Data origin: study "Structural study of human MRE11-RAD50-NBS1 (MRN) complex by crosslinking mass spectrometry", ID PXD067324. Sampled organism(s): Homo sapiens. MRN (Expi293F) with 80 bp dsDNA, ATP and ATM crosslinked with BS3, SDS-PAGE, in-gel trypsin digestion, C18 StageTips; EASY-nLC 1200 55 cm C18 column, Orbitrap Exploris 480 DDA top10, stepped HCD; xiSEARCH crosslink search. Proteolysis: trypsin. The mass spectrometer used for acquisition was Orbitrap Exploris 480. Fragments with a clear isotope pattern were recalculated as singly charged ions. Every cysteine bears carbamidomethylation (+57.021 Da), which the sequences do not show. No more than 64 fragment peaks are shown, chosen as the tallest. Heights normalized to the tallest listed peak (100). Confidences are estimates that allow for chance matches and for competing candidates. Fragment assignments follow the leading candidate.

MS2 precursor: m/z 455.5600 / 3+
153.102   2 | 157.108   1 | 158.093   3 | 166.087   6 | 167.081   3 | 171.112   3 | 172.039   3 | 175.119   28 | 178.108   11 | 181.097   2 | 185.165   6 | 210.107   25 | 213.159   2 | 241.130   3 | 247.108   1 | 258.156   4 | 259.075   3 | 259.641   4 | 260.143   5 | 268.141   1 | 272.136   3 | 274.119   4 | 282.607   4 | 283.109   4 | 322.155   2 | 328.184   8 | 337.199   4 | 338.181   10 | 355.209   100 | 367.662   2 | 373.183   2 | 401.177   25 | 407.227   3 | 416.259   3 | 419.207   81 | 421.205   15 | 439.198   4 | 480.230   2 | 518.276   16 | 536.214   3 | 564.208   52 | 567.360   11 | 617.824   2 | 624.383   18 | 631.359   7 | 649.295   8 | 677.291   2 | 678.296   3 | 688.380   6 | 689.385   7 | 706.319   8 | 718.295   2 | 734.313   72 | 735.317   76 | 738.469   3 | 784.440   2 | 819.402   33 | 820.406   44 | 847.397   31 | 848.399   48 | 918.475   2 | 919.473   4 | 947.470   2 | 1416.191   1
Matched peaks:
175.12 y1 +R
322.16 y2 +M[Oxidation]
419.21 y3 +P
210.11 y3 2+
518.28 y4 +V
259.64 y4 2+
631.36 y5 +L
688.38 y6 +G
272.14 b2 +RD
401.18 b3 +E
564.21 b4 +M[Dioxidation]
282.61 b4 2+
677.29 b5 +L
734.31 b6 +G
367.66 b6 2+
847.40 b7 +L
157.11 y1-H2O
158.09 y1-NH3
258.16 y2-CH4SO
355.21 y3-CH4SO
178.11 y3-CH4SO 2+
567.36 y5-CH4SO
624.38 y6-CH4SO
784.44 y7-NH3
947.47 y8-NH3
373.18 a3
536.21 a4
649.30 a5
706.32 a6
819.40 a7
171.11 int LG
185.17 int LV-CO
213.16 int LV
Putative peptide: RDEM[Dioxidation]LGLVPM[Oxidation]R (confidence 90%)
Mods: dioxidation on M4 and oxidation on M10
Monoisotopic mass: 1363.6588 Da
Precursor mass error: -0.5 ppm
Matched intensity: 67%
Backbone bonds with an ion: 9 of 10
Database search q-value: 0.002
Protein: DNA repair protein RAD50 (RAD50, Q92878)
Protein positions: 726-736
Species: Homo sapiens
Observed mass: 1363.658 Da